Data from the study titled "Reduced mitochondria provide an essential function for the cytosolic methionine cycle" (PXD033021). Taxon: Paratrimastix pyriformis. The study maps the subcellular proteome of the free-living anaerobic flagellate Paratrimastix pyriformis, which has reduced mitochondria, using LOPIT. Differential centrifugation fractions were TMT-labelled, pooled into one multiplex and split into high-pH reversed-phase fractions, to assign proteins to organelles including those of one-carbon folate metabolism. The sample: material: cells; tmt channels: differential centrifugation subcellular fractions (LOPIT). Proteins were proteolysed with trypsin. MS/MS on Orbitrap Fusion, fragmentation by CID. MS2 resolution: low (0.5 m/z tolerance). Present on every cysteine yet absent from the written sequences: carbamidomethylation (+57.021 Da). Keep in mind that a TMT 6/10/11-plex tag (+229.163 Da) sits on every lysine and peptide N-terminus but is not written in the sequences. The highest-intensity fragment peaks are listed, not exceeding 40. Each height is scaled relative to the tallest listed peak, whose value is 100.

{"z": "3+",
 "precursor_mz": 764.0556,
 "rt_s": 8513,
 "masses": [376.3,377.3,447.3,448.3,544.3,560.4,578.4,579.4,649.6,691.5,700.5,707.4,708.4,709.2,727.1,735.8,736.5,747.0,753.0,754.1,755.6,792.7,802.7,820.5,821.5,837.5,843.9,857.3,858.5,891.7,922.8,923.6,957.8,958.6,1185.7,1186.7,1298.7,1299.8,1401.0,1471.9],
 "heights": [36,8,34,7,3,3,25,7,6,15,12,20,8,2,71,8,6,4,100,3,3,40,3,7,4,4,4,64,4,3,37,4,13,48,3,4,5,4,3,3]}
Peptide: Q[Deamidated]FFADCGEITALEMAK
Conf.: 0.80
Alternative assignments: something else (prob. 0.20)
Neutral mass: 2289.145 Da
Peaks accounted for:
857.3: b13²⁺
792.7: b12²⁺
922.8: b14²⁺
376.3: y1
447.3: y2
578.4: y3
707.4: y4
691.5: b10-H2O²⁺
957.8: b15²⁺ or y15-H2O²⁺
700.5: b10²⁺
735.8: b11²⁺
708.4: y4 M+1
377.3: y1 M+1
448.3: y2 M+1
579.4: y3 M+1
820.5: y5
1298.7: b9
1299.8: b9 M+1
1185.7: b8
560.4: y3-H2O
891.7: y6
544.3: y8-H2O²⁺